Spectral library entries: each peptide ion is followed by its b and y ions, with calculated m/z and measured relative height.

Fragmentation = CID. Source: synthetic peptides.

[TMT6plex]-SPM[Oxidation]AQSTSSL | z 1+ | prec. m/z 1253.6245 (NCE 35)
BEGIN PEAKS
1122.530 [58] [b9]
1035.498 [47] [b8]
948.466 [40] [b7]
937.430 [100] [y9]
847.418 [28] [b6]
840.377 [5] [y8]
760.386 [41] [b5]
693.341 [3] [y7]
632.328 [15] [b4]
622.304 [2] [y6]
561.290 [7] [b3]
END PEAKS

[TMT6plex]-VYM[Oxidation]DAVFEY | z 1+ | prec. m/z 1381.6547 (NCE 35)
BEGIN PEAKS
1200.581 [100] [b8]
1071.538 [54] [b7]
1053.423 [4] [y8]
924.470 [82] [b6]
825.401 [34] [b5]
754.364 [43] [b4]
743.325 [1] [y6]
639.337 [5] [b3]
492.302 [10] [b2]
END PEAKS

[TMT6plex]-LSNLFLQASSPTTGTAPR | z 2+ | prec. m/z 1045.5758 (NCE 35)
BEGIN PEAKS
1916.033 [3] [b17]
1818.980 [7] [b16]
1747.943 [36] [b15]
1660.865 [13] [y16]
1646.895 [2] [b14]
1589.874 [3] [b13]
1546.822 [20] [y15]
1488.826 [4] [b12]
1433.738 [69] [y14]
1290.725 [22] [b10]
1286.670 [80] [y13]
1203.693 [29] [b9]
1173.586 [73] [y12]
1116.661 [50] [b8]
1045.527 [9] [y11]
974.490 [72] [y10]
917.566 [77] [b6]
887.458 [44] [y9]
804.482 [100] [b5]
800.426 [68] [y8]
773.915 [2] [y15^2]
703.373 [3] [y7]
657.413 [70] [b4]
602.326 [7] [y6]
544.329 [55] [b3]
501.278 [9] [y5]
444.257 [2] [y4]
430.286 [15] [b2]
343.209 [18] [y3]
END PEAKS

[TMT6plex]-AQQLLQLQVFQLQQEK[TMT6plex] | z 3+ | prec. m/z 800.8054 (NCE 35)
BEGIN PEAKS
1639.973 [4] [b12]
1526.889 [2] [b11]
1398.831 [7] [b10]
1251.762 [14] [b9]
1248.715 [2] [y8]
1152.694 [10] [b8]
1149.646 [13] [y7]
1024.635 [12] [b7]
1002.578 [29] [y6]
986.575 [6] [y14^2]
911.551 [14] [b6]
874.520 [22] [y5]
866.004 [1] [y12^2]
809.462 [1] [y11^2]
783.493 [100] [b5]
761.435 [47] [y4]
745.432 [11] [y10^2]
688.890 [5] [y9^2]
670.409 [12] [b4]
633.377 [36] [y3]
624.861 [4] [y8^2]
575.327 [11] [y7^2]
557.324 [5] [b3]
505.318 [41] [y2]
501.793 [2] [y6^2]
437.763 [1] [y5^2]
429.266 [2] [b2]
381.221 [1] [y4^2]
376.276 [52] [y1]
301.207 [6] [b1]
END PEAKS

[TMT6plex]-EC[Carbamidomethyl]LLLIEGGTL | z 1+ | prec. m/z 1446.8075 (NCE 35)
BEGIN PEAKS
1315.713 [66] [b10]
1214.665 [31] [b9]
1157.644 [29] [b8]
1100.622 [96] [b7]
1088.602 [1] [y10]
971.580 [90] [b6]
858.496 [100] [b5]
745.412 [67] [b4]
632.328 [25] [b3]
519.243 [12] [b2]
END PEAKS